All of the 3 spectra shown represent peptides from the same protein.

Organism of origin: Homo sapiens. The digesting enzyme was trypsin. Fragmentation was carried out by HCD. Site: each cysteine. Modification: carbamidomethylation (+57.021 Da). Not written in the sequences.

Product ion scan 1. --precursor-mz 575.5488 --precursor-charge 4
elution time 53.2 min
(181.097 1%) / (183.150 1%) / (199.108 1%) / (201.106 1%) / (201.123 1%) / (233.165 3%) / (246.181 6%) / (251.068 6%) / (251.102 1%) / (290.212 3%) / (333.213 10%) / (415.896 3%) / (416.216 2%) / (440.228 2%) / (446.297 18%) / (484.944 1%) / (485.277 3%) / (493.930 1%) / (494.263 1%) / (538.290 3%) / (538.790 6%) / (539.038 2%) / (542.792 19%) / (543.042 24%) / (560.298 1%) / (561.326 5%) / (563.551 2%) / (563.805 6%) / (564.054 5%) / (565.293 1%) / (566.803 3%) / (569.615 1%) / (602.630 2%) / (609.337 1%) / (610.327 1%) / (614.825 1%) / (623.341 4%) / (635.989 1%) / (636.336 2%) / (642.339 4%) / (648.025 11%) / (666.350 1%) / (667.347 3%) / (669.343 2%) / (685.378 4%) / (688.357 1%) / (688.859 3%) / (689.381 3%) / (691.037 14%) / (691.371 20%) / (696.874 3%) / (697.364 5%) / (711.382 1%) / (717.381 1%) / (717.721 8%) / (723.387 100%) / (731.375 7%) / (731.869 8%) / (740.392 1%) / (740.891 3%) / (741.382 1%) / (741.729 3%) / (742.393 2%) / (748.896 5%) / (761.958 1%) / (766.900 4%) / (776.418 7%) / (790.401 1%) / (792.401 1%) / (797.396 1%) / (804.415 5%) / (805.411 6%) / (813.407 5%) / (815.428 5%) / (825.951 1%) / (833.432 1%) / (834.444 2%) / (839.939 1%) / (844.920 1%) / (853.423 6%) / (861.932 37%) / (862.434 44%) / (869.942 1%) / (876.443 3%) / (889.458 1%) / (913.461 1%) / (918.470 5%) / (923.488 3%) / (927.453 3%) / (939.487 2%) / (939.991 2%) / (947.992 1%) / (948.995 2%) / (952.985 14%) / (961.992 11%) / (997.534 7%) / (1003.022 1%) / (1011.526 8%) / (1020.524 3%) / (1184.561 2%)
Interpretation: MPEGRVPPERNLFSQDISVK (prob. 0.90)
Assigned peaks: [(201.11, "a2"), (246.18, "y2"), (333.21, "y3"), (440.23, "PEGR internal"), (446.30, "y4"), (542.79, "y19++++"), (543.04, "y19++++ isotope"), (561.33, "y5"), (566.80, "y10-H2O++"), (610.33, "PERNL internal"), (648.03, "y17+++"), (688.86, "b12++"), (689.38, "y6"), (691.04, "y18+++"), (691.37, "y18+++ isotope"), (723.39, "y19+++"), (766.90, "y13++"), (776.42, "y7"), (797.40, "b14-NH3++"), (815.43, "y14++"), (869.94, "b15++"), (923.49, "y8"), (927.45, "b16++")]

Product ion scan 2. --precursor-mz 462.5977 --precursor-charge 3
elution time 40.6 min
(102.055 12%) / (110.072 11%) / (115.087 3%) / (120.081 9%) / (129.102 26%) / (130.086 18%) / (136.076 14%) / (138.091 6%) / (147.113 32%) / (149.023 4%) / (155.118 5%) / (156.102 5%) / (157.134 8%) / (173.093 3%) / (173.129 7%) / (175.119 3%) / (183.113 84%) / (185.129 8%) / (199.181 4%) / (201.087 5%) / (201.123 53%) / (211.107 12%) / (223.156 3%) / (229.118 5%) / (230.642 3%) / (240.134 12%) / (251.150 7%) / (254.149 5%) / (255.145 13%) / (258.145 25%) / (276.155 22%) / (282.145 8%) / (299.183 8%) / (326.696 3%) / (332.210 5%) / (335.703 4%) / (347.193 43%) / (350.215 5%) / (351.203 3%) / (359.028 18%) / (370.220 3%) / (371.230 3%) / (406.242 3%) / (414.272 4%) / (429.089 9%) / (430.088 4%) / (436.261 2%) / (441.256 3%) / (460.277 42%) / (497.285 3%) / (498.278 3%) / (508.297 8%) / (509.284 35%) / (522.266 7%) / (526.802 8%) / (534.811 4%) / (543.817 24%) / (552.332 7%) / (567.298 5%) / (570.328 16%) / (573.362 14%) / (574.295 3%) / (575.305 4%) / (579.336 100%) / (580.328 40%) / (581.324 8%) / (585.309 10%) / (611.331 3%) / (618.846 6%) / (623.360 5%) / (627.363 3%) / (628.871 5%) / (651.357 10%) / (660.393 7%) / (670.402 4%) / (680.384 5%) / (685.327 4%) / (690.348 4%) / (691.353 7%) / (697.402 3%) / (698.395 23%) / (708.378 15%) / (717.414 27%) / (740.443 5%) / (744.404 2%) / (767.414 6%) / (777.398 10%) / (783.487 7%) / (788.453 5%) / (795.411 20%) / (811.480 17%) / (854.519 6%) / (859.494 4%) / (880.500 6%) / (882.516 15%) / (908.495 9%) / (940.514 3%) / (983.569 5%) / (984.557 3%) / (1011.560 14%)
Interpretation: EVAARAAGSLLAEK (prob. 0.99)
Assigned peaks: [(102.06, "a1"), (129.10, "y1-H2O"), (130.09, "y1-NH3"), (147.11, "y1"), (157.13, "LA-CO internal"), (173.09, "AE-CO internal"), (185.13, "LA internal"), (201.09, "AE internal"), (201.12, "a2"), (211.11, "b2-H2O"), (229.12, "b2"), (230.64, "y4++"), (255.15, "b5-H2O++"), (258.15, "y2-H2O"), (276.16, "y2"), (282.15, "b3-H2O"), (299.18, "AAR internal"), (347.19, "y3"), (370.22, "AARA internal"), (371.23, "GSLL internal"), (460.28, "y4"), (508.30, "y10++"), (509.28, "b5-H2O"), (534.81, "y11-H2O++"), (543.82, "y11++"), (570.33, "y12-H2O++"), (573.36, "y5"), (579.34, "y12++"), (611.33, "b13-H2O++"), (628.87, "y13++"), (651.36, "b7-H2O"), (660.39, "y6"), (708.38, "b8-H2O"), (717.41, "y7"), (788.45, "y8"), (795.41, "b9-H2O"), (859.49, "y9"), (908.50, "b10-H2O")]

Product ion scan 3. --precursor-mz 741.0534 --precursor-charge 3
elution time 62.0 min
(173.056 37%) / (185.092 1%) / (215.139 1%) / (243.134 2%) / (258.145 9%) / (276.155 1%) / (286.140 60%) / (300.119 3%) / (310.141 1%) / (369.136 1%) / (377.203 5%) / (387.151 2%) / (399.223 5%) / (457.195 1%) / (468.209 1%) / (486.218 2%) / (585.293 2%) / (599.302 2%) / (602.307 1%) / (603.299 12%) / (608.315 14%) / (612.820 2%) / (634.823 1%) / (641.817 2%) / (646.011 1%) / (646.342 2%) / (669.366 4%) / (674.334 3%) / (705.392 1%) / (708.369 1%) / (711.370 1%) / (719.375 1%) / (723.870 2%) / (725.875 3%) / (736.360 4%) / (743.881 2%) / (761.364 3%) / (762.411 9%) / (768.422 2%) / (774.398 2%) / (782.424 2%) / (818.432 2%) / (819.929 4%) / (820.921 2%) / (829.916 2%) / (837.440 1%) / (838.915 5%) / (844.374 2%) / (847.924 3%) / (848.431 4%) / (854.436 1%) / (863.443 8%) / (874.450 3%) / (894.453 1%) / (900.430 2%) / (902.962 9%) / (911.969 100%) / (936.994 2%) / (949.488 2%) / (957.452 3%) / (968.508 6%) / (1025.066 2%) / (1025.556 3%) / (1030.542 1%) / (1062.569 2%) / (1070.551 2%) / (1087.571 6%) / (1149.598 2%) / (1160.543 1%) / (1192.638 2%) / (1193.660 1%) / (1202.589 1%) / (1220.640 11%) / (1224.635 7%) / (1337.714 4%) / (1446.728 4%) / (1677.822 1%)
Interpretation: [Carbamyl]-ELLPSDSVLHGRISAPETEK (prob. 0.99)
Assigned peaks: [(173.06, "b1"), (185.09, "PS internal"), (258.15, "a2"), (276.16, "y2"), (286.14, "b2"), (300.12, "PSD internal"), (377.20, "y3"), (387.15, "PSDS internal"), (399.22, "b3"), (457.20, "PETE internal"), (486.22, "PSDSV internal"), (585.29, "y5-H2O"), (599.30, "PSDSVL internal"), (603.30, "y5"), (608.32, "y17+++"), (612.82, "y11++"), (646.01, "y18+++"), (646.34, "y18+++ isotope"), (669.37, "y12++"), (674.33, "y6"), (761.36, "y7"), (762.41, "y14++"), (819.93, "y15++"), (854.44, "y16-H2O++"), (863.44, "y16++"), (874.45, "y8"), (902.96, "y17-H2O++"), (911.97, "y17++"), (968.51, "y18++"), (1030.54, "y9"), (1070.55, "y10-NH3"), (1087.57, "y10"), (1224.64, "y11"), (1337.71, "y12")]

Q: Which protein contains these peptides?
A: Zinc finger protein 827 (ZNF827, Q17R98).

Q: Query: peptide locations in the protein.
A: EVAARAAGSLLAEK (293-306), MPEGRVPPERNLFSQDISVK (711-730), ELLPSDSVLHGRISAPETEK (779-798).

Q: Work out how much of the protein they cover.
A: 5%, that is 54 of 1081 residues.